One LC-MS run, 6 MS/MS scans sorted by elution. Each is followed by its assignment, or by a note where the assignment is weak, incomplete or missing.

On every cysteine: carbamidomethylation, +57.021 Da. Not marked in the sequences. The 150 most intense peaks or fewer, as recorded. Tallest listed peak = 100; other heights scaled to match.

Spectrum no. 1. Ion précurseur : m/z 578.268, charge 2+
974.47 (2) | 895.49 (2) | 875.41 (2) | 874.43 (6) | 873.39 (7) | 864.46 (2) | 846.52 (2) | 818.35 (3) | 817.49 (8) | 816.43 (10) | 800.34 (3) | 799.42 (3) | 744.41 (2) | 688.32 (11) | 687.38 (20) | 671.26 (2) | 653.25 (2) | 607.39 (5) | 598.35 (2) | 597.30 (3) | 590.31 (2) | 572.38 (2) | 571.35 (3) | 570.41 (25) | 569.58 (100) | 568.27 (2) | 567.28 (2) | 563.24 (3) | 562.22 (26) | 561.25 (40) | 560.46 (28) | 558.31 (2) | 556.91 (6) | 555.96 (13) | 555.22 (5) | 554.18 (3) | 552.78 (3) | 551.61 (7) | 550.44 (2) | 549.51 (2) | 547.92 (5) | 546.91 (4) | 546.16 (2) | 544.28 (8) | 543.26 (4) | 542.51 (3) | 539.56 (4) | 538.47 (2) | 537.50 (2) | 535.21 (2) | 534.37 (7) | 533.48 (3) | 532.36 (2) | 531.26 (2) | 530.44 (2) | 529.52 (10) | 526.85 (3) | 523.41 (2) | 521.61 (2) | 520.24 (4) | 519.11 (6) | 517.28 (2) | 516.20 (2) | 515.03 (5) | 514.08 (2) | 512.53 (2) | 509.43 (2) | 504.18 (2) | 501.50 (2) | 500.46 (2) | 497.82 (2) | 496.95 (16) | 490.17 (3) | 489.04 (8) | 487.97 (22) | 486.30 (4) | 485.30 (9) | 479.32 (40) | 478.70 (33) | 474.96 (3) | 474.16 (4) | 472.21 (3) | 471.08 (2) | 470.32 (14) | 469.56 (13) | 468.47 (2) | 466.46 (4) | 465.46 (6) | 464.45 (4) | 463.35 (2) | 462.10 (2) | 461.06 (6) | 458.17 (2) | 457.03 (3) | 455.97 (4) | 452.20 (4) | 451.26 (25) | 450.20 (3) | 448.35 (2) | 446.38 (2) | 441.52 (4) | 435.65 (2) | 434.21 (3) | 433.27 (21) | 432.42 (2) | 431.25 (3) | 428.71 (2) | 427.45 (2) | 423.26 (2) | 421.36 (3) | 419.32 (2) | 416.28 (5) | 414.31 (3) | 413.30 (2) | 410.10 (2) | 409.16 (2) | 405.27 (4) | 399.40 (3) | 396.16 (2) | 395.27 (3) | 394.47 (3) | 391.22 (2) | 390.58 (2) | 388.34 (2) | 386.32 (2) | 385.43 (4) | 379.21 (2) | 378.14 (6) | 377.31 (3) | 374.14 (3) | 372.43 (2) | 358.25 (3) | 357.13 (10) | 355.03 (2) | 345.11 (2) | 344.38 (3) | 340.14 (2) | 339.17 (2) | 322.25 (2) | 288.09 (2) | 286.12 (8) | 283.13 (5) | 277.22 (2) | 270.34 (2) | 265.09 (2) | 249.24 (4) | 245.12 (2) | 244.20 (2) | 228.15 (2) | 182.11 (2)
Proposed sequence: RAEKSDEGTY
Estimated probability: 99%
Protein match: Roundabout homolog 4 (ROBO4, Q8WZ75); Peptide ends: one end was not made by the enzyme; Order not shown by the fragments: R1-A2, S5-D6
Annotated peaks:
y1 182.11
b2 228.15
y2 283.13
b3 357.13
b3 M+1 358.25
y4-H2O 451.26
b4 485.30
b4 M+1 486.30
b9²⁺ 487.97
precursor-H2O²⁺ 569.58
b6 687.38
b6 M+1 688.32
b7 816.43
b8 873.39

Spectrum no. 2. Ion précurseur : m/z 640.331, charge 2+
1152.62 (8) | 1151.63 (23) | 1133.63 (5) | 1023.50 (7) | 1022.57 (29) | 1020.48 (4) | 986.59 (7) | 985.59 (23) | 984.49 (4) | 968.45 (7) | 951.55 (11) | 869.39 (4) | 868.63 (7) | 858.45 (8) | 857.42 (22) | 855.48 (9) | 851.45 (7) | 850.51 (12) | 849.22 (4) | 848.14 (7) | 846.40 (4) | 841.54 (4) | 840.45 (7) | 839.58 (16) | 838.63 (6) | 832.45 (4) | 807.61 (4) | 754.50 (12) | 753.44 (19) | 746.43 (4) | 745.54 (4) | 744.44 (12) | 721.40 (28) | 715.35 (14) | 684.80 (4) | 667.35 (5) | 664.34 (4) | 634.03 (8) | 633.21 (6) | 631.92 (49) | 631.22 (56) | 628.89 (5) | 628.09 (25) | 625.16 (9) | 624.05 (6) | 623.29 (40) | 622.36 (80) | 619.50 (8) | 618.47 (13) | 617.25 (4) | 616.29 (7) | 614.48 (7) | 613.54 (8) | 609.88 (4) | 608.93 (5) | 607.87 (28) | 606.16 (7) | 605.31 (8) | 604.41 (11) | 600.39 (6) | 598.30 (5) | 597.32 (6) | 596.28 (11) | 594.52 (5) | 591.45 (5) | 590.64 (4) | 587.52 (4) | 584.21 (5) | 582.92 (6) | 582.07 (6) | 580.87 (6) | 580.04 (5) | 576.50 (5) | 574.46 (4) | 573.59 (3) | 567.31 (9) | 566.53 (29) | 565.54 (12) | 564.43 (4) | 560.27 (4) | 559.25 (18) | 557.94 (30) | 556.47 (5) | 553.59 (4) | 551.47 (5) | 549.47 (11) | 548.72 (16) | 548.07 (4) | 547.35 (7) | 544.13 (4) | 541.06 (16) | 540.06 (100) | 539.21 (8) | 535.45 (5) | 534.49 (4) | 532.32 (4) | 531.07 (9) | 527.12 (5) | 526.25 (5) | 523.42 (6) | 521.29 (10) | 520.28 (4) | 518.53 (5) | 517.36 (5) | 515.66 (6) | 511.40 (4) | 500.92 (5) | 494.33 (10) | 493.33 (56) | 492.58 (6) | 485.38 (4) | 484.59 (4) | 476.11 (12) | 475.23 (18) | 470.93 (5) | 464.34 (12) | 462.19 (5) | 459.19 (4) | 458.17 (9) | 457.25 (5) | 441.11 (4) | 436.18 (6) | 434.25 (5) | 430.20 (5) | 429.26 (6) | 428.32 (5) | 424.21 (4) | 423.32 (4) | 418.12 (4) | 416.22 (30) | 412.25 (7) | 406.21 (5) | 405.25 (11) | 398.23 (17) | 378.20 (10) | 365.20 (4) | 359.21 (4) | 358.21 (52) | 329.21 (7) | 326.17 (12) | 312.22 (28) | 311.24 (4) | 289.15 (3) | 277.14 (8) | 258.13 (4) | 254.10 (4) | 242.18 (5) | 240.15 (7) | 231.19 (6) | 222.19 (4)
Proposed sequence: KEATEGKIQEF
Estimated probability: 99%
Protein match: Alpha-2-antiplasmin (SERPINF2, P08697); Peptide ends: one end was not made by the enzyme; Order not shown by the fragments: none
Annotated peaks:
b2-H2O 240.15
b2 258.13
y2-H2O 277.14
b3-H2O 311.24
b3-NH3 312.22
b3 329.21
y3-H2O 405.25
b4-H2O 412.25
b9²⁺ 493.33
b10²⁺ 557.94
b5 559.25
b5 M+1 560.27
b6 616.29
b6 M+1 617.25
precursor-H2O²⁺ 631.22
y6 721.40
b7 744.44
b7 M+1 745.54
y7-H2O 832.45
b8-H2O 839.58
y7 850.51
y7 M+1 851.45
b8 857.42
b8 M+1 858.45
y8 951.55
b9 985.59
b9 M+1 986.59
y9 1022.57
y9 M+1 1023.50
y10 1151.63
y10 M+1 1152.62

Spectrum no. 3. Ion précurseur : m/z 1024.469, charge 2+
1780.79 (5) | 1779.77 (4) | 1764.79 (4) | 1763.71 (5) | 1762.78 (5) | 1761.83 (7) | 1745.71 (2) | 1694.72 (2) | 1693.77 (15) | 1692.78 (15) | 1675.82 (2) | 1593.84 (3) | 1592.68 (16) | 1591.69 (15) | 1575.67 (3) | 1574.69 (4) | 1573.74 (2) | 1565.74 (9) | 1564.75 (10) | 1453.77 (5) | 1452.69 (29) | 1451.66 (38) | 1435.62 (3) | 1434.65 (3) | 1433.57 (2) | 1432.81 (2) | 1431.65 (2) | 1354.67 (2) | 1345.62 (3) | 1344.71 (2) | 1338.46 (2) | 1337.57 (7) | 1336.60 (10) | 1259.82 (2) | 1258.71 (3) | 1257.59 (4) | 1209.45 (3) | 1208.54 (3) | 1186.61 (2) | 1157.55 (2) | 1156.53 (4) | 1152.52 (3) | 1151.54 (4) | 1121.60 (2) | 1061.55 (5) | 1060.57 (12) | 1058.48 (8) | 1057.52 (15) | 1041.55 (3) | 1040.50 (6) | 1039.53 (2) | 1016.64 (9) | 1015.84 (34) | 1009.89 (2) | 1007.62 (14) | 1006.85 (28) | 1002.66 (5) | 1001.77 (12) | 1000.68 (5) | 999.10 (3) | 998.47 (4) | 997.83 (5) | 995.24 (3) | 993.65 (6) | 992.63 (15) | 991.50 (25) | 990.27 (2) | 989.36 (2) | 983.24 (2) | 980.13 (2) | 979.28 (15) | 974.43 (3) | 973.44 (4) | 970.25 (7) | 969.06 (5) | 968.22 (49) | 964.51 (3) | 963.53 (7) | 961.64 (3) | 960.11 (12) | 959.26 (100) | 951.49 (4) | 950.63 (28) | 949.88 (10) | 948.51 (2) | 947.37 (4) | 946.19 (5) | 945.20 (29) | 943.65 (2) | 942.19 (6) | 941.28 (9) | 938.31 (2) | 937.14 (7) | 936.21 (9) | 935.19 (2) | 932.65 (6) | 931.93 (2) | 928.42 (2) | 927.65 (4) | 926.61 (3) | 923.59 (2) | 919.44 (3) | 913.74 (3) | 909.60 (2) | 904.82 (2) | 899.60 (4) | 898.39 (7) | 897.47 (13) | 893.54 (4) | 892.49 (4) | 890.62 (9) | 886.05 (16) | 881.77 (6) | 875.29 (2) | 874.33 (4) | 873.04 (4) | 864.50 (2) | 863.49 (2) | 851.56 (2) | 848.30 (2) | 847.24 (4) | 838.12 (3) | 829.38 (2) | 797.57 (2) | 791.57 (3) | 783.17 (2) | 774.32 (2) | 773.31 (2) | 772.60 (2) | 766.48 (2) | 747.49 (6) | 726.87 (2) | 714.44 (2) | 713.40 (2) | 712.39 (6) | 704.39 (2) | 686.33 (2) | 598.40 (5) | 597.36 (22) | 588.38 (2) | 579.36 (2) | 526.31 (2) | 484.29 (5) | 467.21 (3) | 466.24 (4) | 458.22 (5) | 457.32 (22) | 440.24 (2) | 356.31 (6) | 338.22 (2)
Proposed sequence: RKGN(deam)CSSTVCGQDLQSHL
Estimated probability: 95%
Protein match: Pro-epidermal growth factor (EGF, P01133); Order not shown by the fragments: R1-N4
Annotated peaks:
y3 356.31
b4-NH3 440.24
b4 457.32
b4 M+1 458.22
y4-H2O 466.24
y4 484.29
y5 597.36
y5 M+1 598.40
b6-H2O 686.33
b6 704.39
y6 712.39
y6 M+1 713.40
b7-H2O 773.31
b7-NH3 774.32
b8-H2O 874.33
b8-H2O M+1 875.29
b16²⁺ 890.62
b8 892.49
y8 897.47
y8 M+1 898.39
b17²⁺ 959.26
a9 963.53
b9-H2O 973.44
b9 991.50
b9 M+1 992.63
precursor-H2O²⁺ 1015.84
y9-H2O 1039.53
y9-NH3 1040.50
y9-NH3 M+1 1041.55
y9 1057.52
y9 M+1 1058.48
b10 1151.54
b10 M+1 1152.52
y10 1156.53
y10 M+1 1157.55
b11 1208.54
b11 M+1 1209.45
y11 1257.59
y11 M+1 1258.71
b12 1336.60
b12 M+1 1337.57
y12 1344.71
y13 1431.65
y13 M+1 1432.81
b13-NH3 1434.65
b13-NH3 M+1 1435.62
b13 1451.66
b13 M+1 1452.69
b14 1564.75
b14 M+1 1565.74
y14-H2O 1573.74
y14-NH3 1574.69
y14-NH3 M+1 1575.67
y14 1591.69
y14 M+1 1592.68
b15-NH3 1675.82
b15 1692.78
b15 M+1 1693.77
b16-H2O 1761.83
b16 1779.77
b16 M+1 1780.79

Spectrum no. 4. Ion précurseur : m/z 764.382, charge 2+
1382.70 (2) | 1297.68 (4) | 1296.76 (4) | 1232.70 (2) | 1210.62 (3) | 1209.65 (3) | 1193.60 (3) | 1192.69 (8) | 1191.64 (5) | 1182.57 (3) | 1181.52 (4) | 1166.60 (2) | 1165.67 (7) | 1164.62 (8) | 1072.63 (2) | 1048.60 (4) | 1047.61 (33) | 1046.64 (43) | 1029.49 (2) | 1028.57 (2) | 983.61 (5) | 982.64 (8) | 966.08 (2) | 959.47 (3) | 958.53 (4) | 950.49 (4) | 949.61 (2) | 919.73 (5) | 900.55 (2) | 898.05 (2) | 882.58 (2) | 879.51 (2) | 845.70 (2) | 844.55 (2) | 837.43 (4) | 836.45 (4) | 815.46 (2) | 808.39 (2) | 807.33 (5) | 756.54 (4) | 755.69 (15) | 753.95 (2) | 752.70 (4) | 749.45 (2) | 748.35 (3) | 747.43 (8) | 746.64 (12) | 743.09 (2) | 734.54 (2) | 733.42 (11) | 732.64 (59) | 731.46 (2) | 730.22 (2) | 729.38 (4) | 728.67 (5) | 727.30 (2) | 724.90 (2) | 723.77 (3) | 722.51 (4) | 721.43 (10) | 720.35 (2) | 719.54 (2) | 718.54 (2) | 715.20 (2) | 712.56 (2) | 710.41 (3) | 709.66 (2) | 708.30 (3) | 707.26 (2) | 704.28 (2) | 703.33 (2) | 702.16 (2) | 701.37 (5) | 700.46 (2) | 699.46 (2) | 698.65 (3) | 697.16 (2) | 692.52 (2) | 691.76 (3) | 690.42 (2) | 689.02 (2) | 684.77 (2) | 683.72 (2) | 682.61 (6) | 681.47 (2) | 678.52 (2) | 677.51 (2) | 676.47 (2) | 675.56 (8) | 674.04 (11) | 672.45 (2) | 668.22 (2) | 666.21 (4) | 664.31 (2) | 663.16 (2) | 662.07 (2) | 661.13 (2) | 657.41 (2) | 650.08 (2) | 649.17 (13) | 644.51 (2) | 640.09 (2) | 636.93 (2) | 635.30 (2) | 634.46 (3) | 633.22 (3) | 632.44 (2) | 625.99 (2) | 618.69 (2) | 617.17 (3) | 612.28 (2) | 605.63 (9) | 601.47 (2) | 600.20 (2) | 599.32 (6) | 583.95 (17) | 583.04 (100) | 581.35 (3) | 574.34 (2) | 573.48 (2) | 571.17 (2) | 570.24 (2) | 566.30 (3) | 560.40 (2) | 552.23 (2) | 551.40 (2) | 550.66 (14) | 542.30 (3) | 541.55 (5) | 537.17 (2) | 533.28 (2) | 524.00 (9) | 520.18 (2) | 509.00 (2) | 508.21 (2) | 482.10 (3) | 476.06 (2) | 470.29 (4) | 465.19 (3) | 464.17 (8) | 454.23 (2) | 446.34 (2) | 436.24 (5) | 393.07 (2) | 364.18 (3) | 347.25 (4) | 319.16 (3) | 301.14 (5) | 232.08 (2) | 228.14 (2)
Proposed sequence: ACSYPLDM(ox)KVSLK
Estimated probability: 99%
Protein match: Uromodulin (UMOD, P07911); Peptide ends: one end was not made by the enzyme; Order not shown by the fragments: A1-C2, S11-K13
Annotated peaks:
b3-H2O 301.14
b3 319.16
y3 347.25
y4 446.34
a4 454.23
b4-H2O 464.17
b4-H2O M+1 465.19
b4 482.10
y9²⁺ 524.00
y5 574.34
y10²⁺ 605.63
y11²⁺ 649.17
y6 721.43
y6 M+1 722.51
precursor-H2O²⁺ 755.69
b7 807.33
b7 M+1 808.39
y7 836.45
y8 949.61
y9-H2O 1028.57
y9-H2O M+1 1029.49
y9 1046.64
y9 M+1 1047.61
b10-NH3 1164.62
b10-NH3 M+1 1165.67
b10 1181.52
b10 M+1 1182.57
y10-H2O 1191.64
y10 1209.65
y10 M+1 1210.62
y11 1296.76
y11 M+1 1297.68

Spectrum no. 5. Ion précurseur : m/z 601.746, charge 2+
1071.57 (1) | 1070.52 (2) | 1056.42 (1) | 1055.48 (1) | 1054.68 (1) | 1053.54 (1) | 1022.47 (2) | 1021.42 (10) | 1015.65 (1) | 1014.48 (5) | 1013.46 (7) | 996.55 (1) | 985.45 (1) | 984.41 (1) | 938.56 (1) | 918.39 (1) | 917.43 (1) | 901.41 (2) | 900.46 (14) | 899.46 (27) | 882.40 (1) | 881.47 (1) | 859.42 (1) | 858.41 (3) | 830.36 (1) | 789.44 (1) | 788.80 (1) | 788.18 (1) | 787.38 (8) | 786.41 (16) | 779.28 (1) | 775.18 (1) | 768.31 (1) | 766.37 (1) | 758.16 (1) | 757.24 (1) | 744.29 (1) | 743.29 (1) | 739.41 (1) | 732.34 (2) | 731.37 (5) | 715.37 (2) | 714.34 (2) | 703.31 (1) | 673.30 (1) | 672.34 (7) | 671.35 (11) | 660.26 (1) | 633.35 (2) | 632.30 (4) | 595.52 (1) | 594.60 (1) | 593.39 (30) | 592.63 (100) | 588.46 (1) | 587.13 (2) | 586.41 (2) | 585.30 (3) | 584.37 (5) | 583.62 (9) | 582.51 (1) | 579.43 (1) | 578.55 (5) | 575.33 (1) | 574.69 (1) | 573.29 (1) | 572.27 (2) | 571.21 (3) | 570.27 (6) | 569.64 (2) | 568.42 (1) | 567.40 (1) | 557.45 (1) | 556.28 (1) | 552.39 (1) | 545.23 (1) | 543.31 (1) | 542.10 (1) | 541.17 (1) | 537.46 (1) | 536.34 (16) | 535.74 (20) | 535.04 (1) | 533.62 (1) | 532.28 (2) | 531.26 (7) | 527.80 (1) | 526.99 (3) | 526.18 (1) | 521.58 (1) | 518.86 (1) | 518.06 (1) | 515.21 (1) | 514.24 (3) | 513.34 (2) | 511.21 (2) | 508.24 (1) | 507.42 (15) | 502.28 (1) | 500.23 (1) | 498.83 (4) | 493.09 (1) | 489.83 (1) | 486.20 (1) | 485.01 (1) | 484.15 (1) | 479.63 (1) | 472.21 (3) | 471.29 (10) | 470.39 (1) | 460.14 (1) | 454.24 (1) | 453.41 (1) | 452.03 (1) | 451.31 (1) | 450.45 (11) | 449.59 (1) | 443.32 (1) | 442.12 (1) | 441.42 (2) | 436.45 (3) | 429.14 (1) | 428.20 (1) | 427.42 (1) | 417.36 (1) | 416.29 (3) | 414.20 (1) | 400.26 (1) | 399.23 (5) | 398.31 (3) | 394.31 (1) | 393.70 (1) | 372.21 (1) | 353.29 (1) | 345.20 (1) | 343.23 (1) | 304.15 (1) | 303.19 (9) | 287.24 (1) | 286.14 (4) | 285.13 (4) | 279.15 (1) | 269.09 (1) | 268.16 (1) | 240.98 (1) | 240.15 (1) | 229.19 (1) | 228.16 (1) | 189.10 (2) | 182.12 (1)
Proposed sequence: VQAEDEADYY
Estimated probability: 80%
Next best: AQVEDEADYY (prob. 5%)
Another sequence also explains some of the peaks.
Annotated peaks under the best match:
y4 531.26
y4 M+1 532.28
precursor-H2O²⁺ 592.63
b8 858.41
b8 M+1 859.42
b9 1021.42
b9 M+1 1022.47

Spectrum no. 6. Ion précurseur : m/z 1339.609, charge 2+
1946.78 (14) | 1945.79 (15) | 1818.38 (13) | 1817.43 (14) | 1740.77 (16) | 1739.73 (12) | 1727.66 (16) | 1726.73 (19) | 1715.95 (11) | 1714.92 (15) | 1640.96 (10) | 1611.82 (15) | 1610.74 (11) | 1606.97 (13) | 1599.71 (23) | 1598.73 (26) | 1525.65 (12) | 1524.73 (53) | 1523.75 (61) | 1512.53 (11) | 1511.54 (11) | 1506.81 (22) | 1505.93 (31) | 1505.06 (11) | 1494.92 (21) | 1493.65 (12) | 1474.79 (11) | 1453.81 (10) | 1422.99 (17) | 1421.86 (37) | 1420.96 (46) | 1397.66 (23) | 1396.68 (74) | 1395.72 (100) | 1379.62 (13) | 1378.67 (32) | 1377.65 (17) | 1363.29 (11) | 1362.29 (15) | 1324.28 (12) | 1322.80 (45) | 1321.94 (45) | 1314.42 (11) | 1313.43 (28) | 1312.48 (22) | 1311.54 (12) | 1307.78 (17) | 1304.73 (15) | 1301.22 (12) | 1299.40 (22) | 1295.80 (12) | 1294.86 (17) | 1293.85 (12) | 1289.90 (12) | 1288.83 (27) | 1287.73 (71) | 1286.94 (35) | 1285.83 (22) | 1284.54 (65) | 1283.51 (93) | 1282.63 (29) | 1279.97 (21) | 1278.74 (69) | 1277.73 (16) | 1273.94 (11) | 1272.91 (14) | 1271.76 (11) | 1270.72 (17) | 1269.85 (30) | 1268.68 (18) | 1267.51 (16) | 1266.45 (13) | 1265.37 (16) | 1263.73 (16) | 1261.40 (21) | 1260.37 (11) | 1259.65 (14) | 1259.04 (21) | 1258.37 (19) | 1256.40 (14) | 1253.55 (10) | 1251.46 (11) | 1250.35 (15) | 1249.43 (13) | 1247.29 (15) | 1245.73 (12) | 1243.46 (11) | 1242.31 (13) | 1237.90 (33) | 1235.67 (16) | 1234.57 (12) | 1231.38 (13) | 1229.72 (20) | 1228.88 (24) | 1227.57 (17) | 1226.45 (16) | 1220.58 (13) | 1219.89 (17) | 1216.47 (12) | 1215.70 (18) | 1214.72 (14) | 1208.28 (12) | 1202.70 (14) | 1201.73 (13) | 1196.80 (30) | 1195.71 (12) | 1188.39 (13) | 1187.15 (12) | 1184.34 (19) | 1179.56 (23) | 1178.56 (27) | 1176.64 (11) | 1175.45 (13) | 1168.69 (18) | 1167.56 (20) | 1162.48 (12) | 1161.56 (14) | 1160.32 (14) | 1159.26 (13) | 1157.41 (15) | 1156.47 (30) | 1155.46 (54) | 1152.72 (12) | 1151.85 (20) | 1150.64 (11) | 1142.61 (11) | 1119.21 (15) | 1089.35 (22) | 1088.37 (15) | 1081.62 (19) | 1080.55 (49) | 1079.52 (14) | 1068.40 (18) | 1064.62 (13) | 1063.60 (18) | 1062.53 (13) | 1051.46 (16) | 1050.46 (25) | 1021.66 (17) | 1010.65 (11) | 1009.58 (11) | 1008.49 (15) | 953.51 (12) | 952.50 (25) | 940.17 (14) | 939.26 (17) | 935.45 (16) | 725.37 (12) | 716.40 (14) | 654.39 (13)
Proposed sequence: TGPTSPIANIQSDIGASENSDGDM(ox)VVS
Estimated probability: 90%
Peptide ends: one end was not made by the enzyme; Order not shown by the fragments: T1-I7, N9-I10, E18-S27
Annotated peaks:
b7 654.39
b8 725.37
b10-NH3 935.45
b10 952.50
b10 M+1 953.51
y10-H2O 1050.46
y10-H2O M+1 1051.46
b11-H2O 1062.53
b11-NH3 1063.60
b11-NH3 M+1 1064.62
y10 1068.40
b11 1080.55
b11 M+1 1081.62
b12-NH3 1150.64
y11 1155.46
y11 M+1 1156.47
b12 1167.56
b12 M+1 1168.69
y12 1226.45
b13 1282.63
y13 1283.51
y13 M+1 1284.54
b14-NH3 1378.67
b14 1395.72
y15-H2O 1493.65
y15 1511.54
y15 M+1 1512.53
b16 1523.75
b16 M+1 1524.73
y16 1598.73
y16 M+1 1599.71
b17 1610.74
y17 1726.73
y17 M+1 1727.66

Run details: The sample analysed here came from Homo sapiens. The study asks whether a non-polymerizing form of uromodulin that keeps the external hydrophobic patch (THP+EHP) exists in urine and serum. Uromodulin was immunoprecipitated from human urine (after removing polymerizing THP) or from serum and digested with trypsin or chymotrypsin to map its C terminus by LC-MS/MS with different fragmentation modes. Digest: chymotrypsin. Ion dissociation was performed by CID. Fragment masses are of low resolution, good to about 0.5 m/z.